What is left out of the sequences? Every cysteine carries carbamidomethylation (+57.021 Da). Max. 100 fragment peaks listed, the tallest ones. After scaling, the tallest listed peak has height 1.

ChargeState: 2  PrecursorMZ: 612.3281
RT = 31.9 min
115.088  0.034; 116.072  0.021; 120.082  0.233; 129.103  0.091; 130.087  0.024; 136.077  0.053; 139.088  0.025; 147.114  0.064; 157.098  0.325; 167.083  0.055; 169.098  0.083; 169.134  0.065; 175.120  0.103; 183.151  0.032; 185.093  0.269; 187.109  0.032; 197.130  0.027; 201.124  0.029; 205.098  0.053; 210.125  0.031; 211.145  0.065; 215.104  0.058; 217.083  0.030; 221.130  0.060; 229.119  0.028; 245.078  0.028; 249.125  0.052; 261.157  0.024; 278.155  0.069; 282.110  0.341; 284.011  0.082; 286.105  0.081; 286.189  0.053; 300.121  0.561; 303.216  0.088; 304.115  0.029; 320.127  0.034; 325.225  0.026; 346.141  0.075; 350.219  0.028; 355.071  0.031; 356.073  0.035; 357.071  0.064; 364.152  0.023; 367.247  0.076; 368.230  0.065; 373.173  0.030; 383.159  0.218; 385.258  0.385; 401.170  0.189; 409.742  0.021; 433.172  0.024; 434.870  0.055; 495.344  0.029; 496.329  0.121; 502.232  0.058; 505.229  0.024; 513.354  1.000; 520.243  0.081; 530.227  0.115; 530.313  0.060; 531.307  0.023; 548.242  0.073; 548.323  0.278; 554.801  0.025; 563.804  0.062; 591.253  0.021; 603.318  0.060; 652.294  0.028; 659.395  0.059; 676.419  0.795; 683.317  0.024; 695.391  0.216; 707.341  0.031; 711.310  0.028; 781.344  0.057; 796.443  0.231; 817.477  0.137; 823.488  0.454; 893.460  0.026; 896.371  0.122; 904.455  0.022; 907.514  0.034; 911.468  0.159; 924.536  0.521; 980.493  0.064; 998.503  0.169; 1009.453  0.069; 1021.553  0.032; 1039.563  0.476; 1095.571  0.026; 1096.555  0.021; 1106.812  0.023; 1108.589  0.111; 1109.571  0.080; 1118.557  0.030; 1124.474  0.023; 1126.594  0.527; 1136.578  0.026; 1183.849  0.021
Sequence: PSDTFYPIRK
Est. probability: 0.99
PTMs: none | Elemental formula: C57H86N14O16 | Calculated monoisotopic mass: 1222.6346 Da | Precursor error: +5.7 ppm | Bond coverage: 8 of 9 | Protein: piRNA biogenesis protein EXD1 (EXD1, Q8NHP7) | Taxon: Homo sapiens | Precursor neutral mass: 1222.642 Da | Residues the ladder does not order: P7-I8
Matched peaks: 120.082 = immonium F, 129.103 = y1-H2O, 130.087 = y1-NH3, 136.077 = immonium Y, 147.114 = y1, 157.098 = a2, 167.083 = b2-H2O, 183.151 = internal PI-CO, 185.093 = b2, 211.145 = internal PI, 217.083 = internal DT, 221.130 = internal TF-CO, 249.125 = internal TF, 282.110 = b3-H2O, 286.105 = internal SDT-H2O, 286.189 = y2-NH3, 300.121 = b3, 303.216 = y2, 304.115 = internal SDT, 346.141 = internal DTF-H2O, 364.152 = internal DTF, 367.247 = internal PIR, 373.173 = a4, 383.159 = b4-H2O, 401.170 = b4, 495.344 = y4-H2O, 496.329 = y4-NH3, 513.354 = y4, 520.243 = a5, 530.227 = b5-H2O, 530.313 = internal YPIR, 548.242 = b5, 554.801 = y9-H2O 2+, 563.804 = y9 2+, 603.318 = precursor-H2O 2+, 659.395 = y5-NH3, 676.419 = y5, 711.310 = b6, 823.488 = y6, 907.514 = y7-NH3, 924.536 = y7, 1021.553 = y8-H2O, 1039.563 = y8, 1108.589 = y9-H2O, 1109.571 = y9-NH3, 1126.594 = y9

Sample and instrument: Sample species: Homo sapiens. Fragmentation by HCD.